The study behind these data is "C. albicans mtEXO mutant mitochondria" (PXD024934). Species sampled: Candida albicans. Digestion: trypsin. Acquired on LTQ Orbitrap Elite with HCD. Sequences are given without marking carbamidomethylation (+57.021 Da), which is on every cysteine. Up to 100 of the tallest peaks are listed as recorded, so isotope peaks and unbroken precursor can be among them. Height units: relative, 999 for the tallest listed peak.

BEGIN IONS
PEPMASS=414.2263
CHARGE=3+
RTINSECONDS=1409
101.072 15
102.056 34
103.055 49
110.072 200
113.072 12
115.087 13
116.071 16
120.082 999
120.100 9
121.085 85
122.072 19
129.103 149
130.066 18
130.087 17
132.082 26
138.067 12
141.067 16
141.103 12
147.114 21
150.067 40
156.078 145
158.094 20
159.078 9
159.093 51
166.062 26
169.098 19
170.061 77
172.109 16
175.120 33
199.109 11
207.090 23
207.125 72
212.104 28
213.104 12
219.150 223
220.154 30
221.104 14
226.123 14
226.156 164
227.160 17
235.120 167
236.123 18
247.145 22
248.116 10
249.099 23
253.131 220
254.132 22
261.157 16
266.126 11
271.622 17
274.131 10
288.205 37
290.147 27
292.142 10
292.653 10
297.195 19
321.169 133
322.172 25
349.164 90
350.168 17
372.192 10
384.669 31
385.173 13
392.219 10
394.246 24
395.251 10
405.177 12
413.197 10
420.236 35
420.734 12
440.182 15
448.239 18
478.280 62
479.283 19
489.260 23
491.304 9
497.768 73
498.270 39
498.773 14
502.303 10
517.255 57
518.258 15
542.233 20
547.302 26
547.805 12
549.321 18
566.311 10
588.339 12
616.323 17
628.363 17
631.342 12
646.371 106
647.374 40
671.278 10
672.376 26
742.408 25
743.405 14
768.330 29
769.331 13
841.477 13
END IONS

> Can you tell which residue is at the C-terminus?
That is histidine (H).

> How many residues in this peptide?
It has 12 residues.

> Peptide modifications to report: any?
No modification to report.

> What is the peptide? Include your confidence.
#1 FVGGPHPAPKPH 99%

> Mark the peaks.
  110.072 Imm-H
  120.082 Imm-F
  121.085 Imm-F isotope
  138.067 y1-H2O
  141.103 PA-CO internal
  156.078 y1
  169.098 PA internal
  212.104 GGP internal
  219.150 a2
  220.154 a2 isotope
  226.156 PK internal
  227.160 PK internal isotope
  235.120 y2-H2O
  236.123 y2-H2O isotope
  247.145 b2
  253.131 y2
  254.132 y2 isotope
  292.142 GPH internal
  297.195 APK internal
  349.164 GGPH internal
  350.168 GGPH internal isotope
  392.219 y7(2+)
  394.246 PAPK internal
  395.251 PAPK internal isotope
  478.280 y4
  479.283 y4 isotope
  491.304 PAPKP internal
  497.768 y10(2+)
  498.270 y10(2+) isotope
  498.773 y10(2+) 2nd isotope
  547.302 y11(2+)
  547.805 y11(2+) isotope
  549.321 y5
  628.363 PHPAPK internal
  646.371 y6
  647.374 y6 isotope

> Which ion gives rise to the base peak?
The ion Imm-F accounts for m/z 120.082: the immonium ion of phenylalanine.